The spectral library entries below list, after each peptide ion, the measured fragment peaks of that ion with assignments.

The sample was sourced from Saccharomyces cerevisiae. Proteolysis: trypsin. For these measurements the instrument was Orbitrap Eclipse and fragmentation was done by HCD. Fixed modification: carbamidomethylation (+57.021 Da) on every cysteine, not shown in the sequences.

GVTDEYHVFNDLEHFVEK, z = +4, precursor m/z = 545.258
157.0959(252) b2
181.6431(139)
187.1428(120)
189.0853(104)
201.1220(190)
215.1377(120)
217.0805(274)
221.1269(842)
229.1168(205)
249.1219(183)
258.1432(154) b3
276.1543(101) y2
330.1765(169) y5^2
346.1227(185) internal-TDE
364.1492(112)
375.2204(108) y3
451.2410(167) y7^2
505.2498(123) y12^3
522.2887(225) y4
531.2852(100)
535.7733(103)
540.7532(224) prec-H2O^4
541.0040(219) prec-NH3^4
559.9402(100)
561.2237(88)
596.6163(173)
602.3212(225)
602.6196(122) y14^3
615.3784(137)
639.3074(220) y10^2
640.9615(317) y15^3
646.2452(165)
659.3472(354) y5
668.6389(215)
674.6433(999) y16^3
678.6425(118)
688.8423(216) y11^2
728.4593(142)
745.3127(145)
749.3876(377)
750.8223(128)
753.4026(137)
757.3716(304) y12^2
788.3913(368) y6
824.3552(115)
838.4341(177)
838.9000(114) y13^2
839.4292(737)
840.4369(849)
843.4895(534)
862.4758(114)
873.5464(149)
874.3703(102)
874.5464(291)
901.4700(138) y7
903.4236(119) y14^2
938.4061(151)
938.9196(108)
960.9359(124) y15^2
975.5951(165)
1121.4465(302)
1130.5316(88) y9
1131.5056(116)
1277.6078(159) y10
Confidence: 0.99